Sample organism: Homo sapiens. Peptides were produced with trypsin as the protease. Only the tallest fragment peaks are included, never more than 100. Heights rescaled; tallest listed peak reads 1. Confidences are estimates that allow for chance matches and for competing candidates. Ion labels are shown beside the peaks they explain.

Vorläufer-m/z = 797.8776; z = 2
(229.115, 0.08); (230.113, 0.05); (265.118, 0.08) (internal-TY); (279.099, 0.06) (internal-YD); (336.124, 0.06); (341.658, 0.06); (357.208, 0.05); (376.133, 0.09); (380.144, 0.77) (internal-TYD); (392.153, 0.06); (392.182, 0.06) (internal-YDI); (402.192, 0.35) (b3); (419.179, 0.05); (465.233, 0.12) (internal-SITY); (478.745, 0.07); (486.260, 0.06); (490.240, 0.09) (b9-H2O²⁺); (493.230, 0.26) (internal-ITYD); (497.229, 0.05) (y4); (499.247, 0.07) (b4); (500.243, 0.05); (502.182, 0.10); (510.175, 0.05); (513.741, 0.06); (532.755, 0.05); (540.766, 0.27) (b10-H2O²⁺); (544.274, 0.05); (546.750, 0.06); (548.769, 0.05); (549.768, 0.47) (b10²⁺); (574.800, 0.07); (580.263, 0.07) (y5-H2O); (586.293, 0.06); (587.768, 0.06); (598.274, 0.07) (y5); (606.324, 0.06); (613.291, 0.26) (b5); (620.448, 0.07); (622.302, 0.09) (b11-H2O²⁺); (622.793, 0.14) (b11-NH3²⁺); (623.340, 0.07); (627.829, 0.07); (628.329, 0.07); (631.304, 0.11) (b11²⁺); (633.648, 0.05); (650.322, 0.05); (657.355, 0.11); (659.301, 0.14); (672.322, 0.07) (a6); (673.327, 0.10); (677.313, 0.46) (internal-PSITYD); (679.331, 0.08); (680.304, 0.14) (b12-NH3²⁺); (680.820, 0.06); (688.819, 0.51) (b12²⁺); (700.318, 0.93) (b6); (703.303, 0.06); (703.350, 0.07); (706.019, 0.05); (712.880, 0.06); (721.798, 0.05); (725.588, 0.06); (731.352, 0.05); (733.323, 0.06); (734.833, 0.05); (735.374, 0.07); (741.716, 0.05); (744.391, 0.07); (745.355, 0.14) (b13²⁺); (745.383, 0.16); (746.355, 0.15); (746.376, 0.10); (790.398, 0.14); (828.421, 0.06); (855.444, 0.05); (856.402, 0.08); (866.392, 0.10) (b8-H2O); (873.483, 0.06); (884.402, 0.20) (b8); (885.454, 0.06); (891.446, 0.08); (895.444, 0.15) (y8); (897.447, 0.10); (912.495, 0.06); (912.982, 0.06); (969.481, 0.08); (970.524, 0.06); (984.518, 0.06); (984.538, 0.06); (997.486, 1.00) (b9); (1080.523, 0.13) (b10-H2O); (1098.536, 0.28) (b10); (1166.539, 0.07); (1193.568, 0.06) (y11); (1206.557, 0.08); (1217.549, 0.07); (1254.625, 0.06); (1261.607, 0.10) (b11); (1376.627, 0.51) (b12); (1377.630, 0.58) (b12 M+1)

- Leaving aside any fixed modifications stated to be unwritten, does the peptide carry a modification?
  No, there is none to report.

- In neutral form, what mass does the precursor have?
  A neutral mass of 1593.741 Da follows from (m/z − 1.00728) × 2.

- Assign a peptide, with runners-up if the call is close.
  RMNPNSPSITYDIS
Chance of being right: 0.99

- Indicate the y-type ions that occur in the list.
  y4, y5, y8 and y11.

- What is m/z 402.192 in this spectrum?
  The ion b3 gives the peak at m/z 402.192; it corresponds to the first 3 residues (RMN), charge 1+.

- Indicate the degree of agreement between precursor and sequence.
  The m/z calculates to 797.8801, so the error is -3.2 ppm.

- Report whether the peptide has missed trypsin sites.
  1 left uncut: after R1.